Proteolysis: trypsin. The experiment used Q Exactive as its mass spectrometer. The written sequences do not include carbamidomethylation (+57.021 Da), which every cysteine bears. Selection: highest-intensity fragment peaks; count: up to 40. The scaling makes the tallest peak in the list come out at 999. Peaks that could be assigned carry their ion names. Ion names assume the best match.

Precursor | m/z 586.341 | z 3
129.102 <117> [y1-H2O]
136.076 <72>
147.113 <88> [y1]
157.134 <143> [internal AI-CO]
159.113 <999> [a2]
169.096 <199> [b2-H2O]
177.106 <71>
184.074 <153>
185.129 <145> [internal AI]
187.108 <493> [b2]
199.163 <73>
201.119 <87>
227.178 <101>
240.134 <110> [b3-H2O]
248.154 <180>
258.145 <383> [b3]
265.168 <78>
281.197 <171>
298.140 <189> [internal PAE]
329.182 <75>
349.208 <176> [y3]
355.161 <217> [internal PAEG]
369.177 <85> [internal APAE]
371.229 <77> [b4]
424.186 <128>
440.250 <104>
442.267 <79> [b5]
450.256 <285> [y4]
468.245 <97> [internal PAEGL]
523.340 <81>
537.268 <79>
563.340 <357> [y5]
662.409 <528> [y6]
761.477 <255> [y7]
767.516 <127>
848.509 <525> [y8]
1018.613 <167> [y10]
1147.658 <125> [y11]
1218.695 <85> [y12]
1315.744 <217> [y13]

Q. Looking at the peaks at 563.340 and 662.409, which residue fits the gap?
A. Peak-to-peak difference 99.069; matches valine (V), residue mass 99.068.

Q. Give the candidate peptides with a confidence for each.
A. SVAIAPAEGLSVVLTTTK, 99%